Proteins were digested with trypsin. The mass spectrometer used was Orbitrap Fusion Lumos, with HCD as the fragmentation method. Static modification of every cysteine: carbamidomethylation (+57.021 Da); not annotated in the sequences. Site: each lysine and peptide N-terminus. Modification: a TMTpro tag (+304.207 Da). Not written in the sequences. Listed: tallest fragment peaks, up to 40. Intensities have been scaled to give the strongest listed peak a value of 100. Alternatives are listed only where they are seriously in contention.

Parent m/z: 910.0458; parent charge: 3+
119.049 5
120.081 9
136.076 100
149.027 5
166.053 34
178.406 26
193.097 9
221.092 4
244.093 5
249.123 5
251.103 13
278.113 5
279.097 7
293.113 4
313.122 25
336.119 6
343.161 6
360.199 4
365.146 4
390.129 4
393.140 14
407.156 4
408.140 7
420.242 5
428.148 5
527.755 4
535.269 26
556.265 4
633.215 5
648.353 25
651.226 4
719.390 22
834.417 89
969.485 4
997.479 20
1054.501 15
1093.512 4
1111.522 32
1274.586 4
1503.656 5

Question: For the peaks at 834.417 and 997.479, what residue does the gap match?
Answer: gap=163.062; residue=tyrosine (Y); residue mass=163.063

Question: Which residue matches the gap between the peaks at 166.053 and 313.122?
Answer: The peaks are 147.069 apart, matching phenylalanine (F) with residue mass 147.068.

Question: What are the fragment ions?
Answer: 166.05 is y1; 313.12 is y2; 428.15 is y3; 420.24 is b1; 535.27 is b2; 648.35 is b3; 719.39 is b4; 834.42 is b5; 997.48 is b6; 1054.50 is b7; 1111.52 is b8; 1274.59 is b9; 1503.66 is b12; 249.12 is y2-CH4SO; 1093.51 is b8-H2O; 969.49 is a6; 193.10 is int. YG-CO; 221.09 is int. YG; 244.09 is int. QD; 251.10 is int. DY-CO; 278.11 is int. YGG; 279.10 is int. DY; 293.11 is int. YE; 336.12 is int. DYG; 343.16 is int. VQD; 390.13 is int. DYE-H2O; 393.14 is int. DYGG; 407.16 is int. QDY; 408.14 is int. DYE; 120.08 is imm F; 136.08 is imm Y

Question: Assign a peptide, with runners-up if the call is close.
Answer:
1. DDLADYGGYDGGYVQDYEDFM[Oxidation] (confident)